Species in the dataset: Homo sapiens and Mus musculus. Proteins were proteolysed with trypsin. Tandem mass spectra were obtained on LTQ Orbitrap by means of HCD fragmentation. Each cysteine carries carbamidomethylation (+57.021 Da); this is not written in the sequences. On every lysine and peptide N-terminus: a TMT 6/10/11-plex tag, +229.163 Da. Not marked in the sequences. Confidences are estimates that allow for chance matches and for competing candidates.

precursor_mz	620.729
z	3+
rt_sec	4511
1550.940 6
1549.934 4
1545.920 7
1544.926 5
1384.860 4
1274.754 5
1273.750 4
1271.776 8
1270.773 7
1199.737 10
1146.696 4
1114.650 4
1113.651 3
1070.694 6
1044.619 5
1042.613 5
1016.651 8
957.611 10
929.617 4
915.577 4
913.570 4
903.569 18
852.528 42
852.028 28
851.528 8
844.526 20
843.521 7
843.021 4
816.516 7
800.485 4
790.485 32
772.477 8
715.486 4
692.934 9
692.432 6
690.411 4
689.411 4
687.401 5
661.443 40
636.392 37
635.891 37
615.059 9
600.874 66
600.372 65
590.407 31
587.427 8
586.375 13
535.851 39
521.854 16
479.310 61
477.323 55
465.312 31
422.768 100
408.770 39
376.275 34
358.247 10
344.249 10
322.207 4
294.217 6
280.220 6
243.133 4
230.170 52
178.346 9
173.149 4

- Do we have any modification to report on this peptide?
  No modification to report.

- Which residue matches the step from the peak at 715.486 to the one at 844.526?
  With a residue mass of 129.043, glutamate (E) matches the gap of 129.040.

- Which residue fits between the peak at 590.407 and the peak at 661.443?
  The spacing comes out at 71.036. That corresponds to alanine (A), residue mass 71.037.

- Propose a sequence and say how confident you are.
  KQELLEALTK (0.99)

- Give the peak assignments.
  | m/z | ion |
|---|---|
| 422.768 | b3++ |
| 600.874 | b6++ isotope |
| 600.372 | b6++ |
| 479.310 | b4++ |
| 477.323 | y2+ |
| 230.170 | cleaved tag |
| 661.443 | y4+ |
| 535.851 | b5++ |
| 636.392 | b7++ isotope |
| 635.891 | b7++ |
| 376.275 | y1+ |
| 790.485 | y5+ |
| 590.407 | y3+ |
| 844.526 | b3+ |
| 903.569 | y6+ |
| 1199.737 | b6+ |
| 957.611 | b4+ |
| 358.247 | b2++ |
| 615.059 | prec-NH3+++ |
| 692.934 | b8++ isotope |
| 1016.651 | y7+ |
| 1271.776 | b7+ isotope |
| 587.427 | b1+ |
| 772.477 | y5-H2O+ |
| 1270.773 | b7+ |
| 1070.694 | b5+ |
| 294.217 | b1++ |
| 692.432 | b8++ |
| 1274.754 | y9+ isotope |
| 929.617 | a4+ |
| 243.133 | internal EL |
| 1273.750 | y9+ |
| 715.486 | b2+ |